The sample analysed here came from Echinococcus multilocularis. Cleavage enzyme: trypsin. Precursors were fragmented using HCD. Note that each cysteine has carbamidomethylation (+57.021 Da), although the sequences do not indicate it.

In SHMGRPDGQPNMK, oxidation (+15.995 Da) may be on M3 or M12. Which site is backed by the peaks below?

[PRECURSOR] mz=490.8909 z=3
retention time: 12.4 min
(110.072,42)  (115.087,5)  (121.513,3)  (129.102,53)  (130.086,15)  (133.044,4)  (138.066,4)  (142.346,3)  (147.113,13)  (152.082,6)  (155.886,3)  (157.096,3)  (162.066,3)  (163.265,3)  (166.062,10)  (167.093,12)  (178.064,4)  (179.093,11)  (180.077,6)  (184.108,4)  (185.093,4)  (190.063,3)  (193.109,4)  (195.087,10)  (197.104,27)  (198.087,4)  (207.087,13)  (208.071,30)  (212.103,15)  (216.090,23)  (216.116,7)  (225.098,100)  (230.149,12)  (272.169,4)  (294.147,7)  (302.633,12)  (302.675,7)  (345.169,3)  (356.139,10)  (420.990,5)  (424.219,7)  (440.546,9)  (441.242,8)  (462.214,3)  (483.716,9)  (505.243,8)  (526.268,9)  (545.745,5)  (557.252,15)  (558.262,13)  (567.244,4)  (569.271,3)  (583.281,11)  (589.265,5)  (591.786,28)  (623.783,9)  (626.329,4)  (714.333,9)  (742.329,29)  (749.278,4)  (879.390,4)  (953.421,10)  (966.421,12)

b3 at 356.139, y10++ at 558.262 and b9 at 966.421 can be explained by M12 but not by M3. The modified residue is M12: SHMGRPDGQPNM[Oxidation]K.

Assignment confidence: 99%
Fragment assignments: 110.072 Imm-H; 129.102 y1-H2O; 130.086 y1-NH3; 147.113 y1; 197.104 a2; 207.087 b4++; 225.098 b2; 230.149 y2-CH4SO; 294.147 y2; 345.169 int(MGR); 356.139 b3; 441.242 y4-CH4SO; 483.716 b9++; 505.243 y4; 526.268 y10-CH4SO++; 558.262 y10++; 569.271 b5; 589.265 b11++; 591.786 y11-CH4SO++; 623.783 y11++; 626.329 y6-CH4SO; 966.421 b9